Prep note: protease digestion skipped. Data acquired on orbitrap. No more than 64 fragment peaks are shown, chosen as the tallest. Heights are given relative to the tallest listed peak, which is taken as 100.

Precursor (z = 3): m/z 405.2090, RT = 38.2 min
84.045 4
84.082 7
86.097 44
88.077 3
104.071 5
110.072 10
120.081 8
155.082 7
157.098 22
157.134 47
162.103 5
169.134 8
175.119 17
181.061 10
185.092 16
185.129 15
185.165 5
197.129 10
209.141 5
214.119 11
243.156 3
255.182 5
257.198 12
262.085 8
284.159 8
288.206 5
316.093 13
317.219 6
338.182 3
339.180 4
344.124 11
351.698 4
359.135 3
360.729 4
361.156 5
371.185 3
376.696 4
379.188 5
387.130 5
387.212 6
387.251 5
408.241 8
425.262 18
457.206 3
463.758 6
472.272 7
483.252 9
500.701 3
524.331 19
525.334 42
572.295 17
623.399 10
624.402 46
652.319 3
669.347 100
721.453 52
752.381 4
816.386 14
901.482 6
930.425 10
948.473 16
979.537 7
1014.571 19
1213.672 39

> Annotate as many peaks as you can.
* 86.097 = imm. L/I
* 110.072 = imm. H
* 157.134 = a2
* 175.119 = y1
* 185.129 = b2
* 338.182 = y2
* 361.156 = int VNM[Oxidation]
* 457.206 = y7-NH3²⁺
* 572.295 = y4
* 652.319 = y5-NH3
* 669.347 = y5
* 752.381 = y6-CH4SO
* 816.386 = y6
* 930.425 = y7

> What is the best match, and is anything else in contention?
ALVNM[Oxidation]PPHYR, probability 99%